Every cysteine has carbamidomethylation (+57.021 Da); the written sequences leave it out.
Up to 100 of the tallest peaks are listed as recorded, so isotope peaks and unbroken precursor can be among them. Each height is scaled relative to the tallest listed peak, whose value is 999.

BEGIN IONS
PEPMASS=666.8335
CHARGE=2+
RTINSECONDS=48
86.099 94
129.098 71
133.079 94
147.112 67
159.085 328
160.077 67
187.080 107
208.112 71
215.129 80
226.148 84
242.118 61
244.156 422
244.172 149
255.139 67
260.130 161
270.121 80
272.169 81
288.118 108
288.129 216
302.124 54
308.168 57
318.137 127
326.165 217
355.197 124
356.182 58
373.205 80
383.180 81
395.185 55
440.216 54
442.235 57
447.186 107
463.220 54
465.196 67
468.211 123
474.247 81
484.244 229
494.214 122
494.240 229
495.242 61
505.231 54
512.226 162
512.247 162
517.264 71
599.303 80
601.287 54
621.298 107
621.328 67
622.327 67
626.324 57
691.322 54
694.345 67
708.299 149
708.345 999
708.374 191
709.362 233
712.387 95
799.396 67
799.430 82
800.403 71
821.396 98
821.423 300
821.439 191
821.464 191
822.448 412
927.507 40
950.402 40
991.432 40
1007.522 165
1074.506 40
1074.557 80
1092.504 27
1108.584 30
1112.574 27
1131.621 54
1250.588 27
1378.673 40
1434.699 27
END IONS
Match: [-17.0265]-QITWISFTEPK 99%
Molecular formula: C64H93N13O18
Neutral mass: 1331.652 Da
Residues whose order the peaks leave open: Q1-I2
Identified fragments: 708.345 = y6; 494.240 = b4-H2O; 326.165 = b3; 821.439 = y7; 1007.522 = y8; 512.247 = b4; 244.172 = y2; 355.197 = y3-H2O; 712.387 = b6; 474.247 = y4; 373.205 = y3; 147.112 = y1; 465.196 = internal SFTE; 621.328 = y5; 694.345 = b6-H2O; 495.242 = b4-H2O+i; 356.182 = y3-NH3; 308.168 = b3-H2O; 691.322 = y6-NH3; 1108.584 = y9

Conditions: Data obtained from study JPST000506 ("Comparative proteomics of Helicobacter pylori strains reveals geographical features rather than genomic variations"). Sample conditions: organism: Helicobacter pylori. The sample was digested using trypsin.